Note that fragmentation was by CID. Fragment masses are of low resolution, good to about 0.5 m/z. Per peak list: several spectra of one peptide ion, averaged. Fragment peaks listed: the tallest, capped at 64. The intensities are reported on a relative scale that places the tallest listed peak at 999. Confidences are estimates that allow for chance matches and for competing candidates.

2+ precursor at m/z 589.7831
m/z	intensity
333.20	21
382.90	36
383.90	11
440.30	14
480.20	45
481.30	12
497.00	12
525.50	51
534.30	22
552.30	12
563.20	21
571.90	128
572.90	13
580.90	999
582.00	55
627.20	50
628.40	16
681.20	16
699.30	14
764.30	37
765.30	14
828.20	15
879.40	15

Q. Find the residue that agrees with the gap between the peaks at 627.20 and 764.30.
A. The difference is 137.10, which corresponds to histidine (H), residue mass 137.06.

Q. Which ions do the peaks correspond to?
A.
m/z 333.20: y3
m/z 382.90: y6++
m/z 480.20: y4
m/z 481.30: y4 13C
m/z 525.50: y9++
m/z 534.30: b5-H2O
m/z 580.90: parent-H2O++
m/z 627.20: y5
m/z 699.30: b6
m/z 764.30: y6
m/z 765.30: y6 13C

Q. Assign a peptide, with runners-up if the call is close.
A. EGLDHFFSAR
Certainty: very high
Not ruled out: n/a